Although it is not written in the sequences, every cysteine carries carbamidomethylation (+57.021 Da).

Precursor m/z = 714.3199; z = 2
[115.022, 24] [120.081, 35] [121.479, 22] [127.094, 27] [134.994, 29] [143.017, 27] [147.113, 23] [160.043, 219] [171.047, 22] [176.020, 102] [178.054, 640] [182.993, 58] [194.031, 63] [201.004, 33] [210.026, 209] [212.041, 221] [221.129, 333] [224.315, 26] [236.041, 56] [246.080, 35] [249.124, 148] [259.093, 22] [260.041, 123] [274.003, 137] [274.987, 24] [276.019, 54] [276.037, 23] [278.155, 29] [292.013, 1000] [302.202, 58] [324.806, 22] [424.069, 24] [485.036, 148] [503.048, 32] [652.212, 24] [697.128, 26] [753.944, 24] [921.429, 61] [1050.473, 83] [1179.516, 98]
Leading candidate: TFEECQQNLMK - very strong
Theoretical neutral mass: 1426.6221 Da
Precursor mass error: +2.2 ppm
Backbone bonds with an ion: 5 of 10
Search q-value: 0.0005
Species: Homo sapiens
Observed mass: 1426.625 Da
Residues the ladder does not order: T1-F2, C5-L9
Peak assignments: imm. F (120.08) | y1 (147.11) | a2 (221.13) | b2 (249.12) | y2 (278.16) | y7 (921.43) | y8 (1050.47) | y9 (1179.52)

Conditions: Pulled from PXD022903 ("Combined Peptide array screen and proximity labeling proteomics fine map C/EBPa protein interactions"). The material is from Homo sapiens. The sample: strain: NB4; material: cells; extract: neutravidin pulldown of biotinylated proteins; method: BioID, label-free DDA, Q Exactive HF-X. Protease used: trypsin. The fragmentation method was HCD.